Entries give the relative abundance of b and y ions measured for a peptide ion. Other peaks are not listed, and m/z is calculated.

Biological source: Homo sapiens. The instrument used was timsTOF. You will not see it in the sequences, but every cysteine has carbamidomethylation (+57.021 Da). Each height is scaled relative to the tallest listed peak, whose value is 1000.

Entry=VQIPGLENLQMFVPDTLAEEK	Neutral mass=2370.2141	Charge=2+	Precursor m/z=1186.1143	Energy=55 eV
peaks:
(608.377,1000) (b(6)),
(1407.682,667) (y(12)),
(964.546,543) (b(9)),
(902.447,432) (y(8)),
(1001.515,235) (y(9))
$$$$

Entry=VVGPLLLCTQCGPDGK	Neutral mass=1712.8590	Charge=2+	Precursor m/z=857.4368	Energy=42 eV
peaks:
(1022.403,1000) (y(9)),
(473.235,750) (y(5)),
(579.386,718) (b(6)),
(692.471,524) (b(7)),
(761.325,492) (y(7)),
(1135.487,476) (y(10)),
(416.214,468) (y(4)),
(633.266,444) (y(6)),
(862.372,444) (y(8)),
(1248.571,411) (y(11))
$$$$

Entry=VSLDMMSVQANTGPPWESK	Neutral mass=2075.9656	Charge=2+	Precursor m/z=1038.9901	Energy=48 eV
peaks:
(863.400,1000) (b(8)),
(415.219,971) (b(4)),
(1313.648,798) (y(12)),
(901.441,596) (y(8)),
(1334.608,596) (b(13)),
(743.372,558) (y(6)),
(764.332,490) (b(7)),
(1400.680,471) (y(13)),
(677.300,414) (b(6)),
(800.394,365) (y(7)),
(549.267,346) (y(4)),
(1086.521,308) (y(10)),
(1062.496,202) (b(10)),
(1015.484,115) (y(9))
$$$$

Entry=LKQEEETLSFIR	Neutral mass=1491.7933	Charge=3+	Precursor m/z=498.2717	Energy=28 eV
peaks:
(522.303,1000) (y(4)),
(435.271,517) (y(3)),
(635.388,483) (y(5)),
(757.373,428) (b(6)),
(865.478,309) (y(7)),
(628.330,267) (b(5)),
(858.420,267) (b(7)),
(499.287,157) (b(4)),
(736.435,81) (y(6)),
(994.520,42) (y(8))
$$$$

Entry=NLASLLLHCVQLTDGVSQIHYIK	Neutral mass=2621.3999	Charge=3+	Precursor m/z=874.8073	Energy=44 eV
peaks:
(522.795,1000) (y(9)^2),
(299.171,946) (b(3)),
(625.340,893) (b(11)^2),
(949.483,786) (y(16)^2),
(687.375,777) (y(12)^2),
(673.403,768) (y(5)),
(1162.625,741) (y(20)^2),
(630.833,732) (y(11)^2),
(560.319,706) (y(4)),
(499.287,696) (b(5)),
(423.260,679) (y(3)),
(862.515,679) (b(8)),
(1159.611,616) (y(10)),
(681.882,581) (b(12)^2),
(1044.584,554) (y(9)),
(867.964,473) (b(16)^2),
(1121.614,464) (b(10)),
(987.562,447) (y(8)),
(1238.655,447) (b(22)^2),
(228.134,420) (b(2)),
(888.494,393) (y(7)),
(801.462,348) (y(6)),
(386.203,286) (b(4)),
(1260.658,250) (y(11)),
(725.456,223) (b(7)),
(1362.756,214) (b(12)),
(1022.545,107) (b(9))
$$$$

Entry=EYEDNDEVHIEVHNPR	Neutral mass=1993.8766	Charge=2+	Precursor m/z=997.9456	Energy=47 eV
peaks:
(386.215,1000) (y(3)),
(864.469,741) (y(7)),
(523.274,638) (y(4)),
(895.295,483) (b(7)),
(1001.528,483) (y(8)),
(1131.422,405) (b(9)),
(751.385,379) (y(6)),
(422.156,345) (b(3)),
(1100.596,345) (y(9)),
(622.342,276) (y(5))
$$$$

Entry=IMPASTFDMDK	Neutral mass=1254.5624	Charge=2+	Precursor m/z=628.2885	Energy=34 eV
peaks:
(843.355,1000) (y(7)),
(413.222,698) (b(4)),
(262.140,572) (y(2)),
(393.180,553) (y(3)),
(508.207,522) (y(4)),
(756.323,478) (y(6)),
(914.392,453) (y(8)),
(1011.445,296) (y(9)),
(655.276,277) (y(5))
$$$$

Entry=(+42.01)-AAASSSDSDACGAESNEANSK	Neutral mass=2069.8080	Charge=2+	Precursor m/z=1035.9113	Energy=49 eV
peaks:
(548.267,1000) (y(5)),
(1193.438,820) (b(13)),
(719.284,697) (b(8)),
(517.225,664) (b(6)),
(348.188,623) (y(3)),
(878.385,598) (y(8)),
(949.422,598) (y(9)),
(749.342,467) (y(7)),
(1166.474,426) (y(11)),
(1237.511,410) (y(12)),
(632.252,271) (b(7)),
(1554.597,197) (y(15)),
(419.225,90) (y(4)),
(905.348,74) (b(10)),
(1006.444,74) (y(10))
$$$$

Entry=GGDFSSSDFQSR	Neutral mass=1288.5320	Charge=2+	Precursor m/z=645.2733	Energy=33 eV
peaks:
(913.401,1000) (y(8)),
(390.210,696) (y(3)),
(826.369,669) (y(7)),
(638.242,609) (b(7)),
(230.077,600) (b(3)),
(551.210,565) (b(6)),
(537.278,530) (y(4)),
(464.178,504) (b(5)),
(753.269,443) (b(8)),
(739.337,426) (y(6)),
(1060.469,391) (y(9)),
(1175.496,330) (y(10)),
(652.305,252) (y(5))
$$$$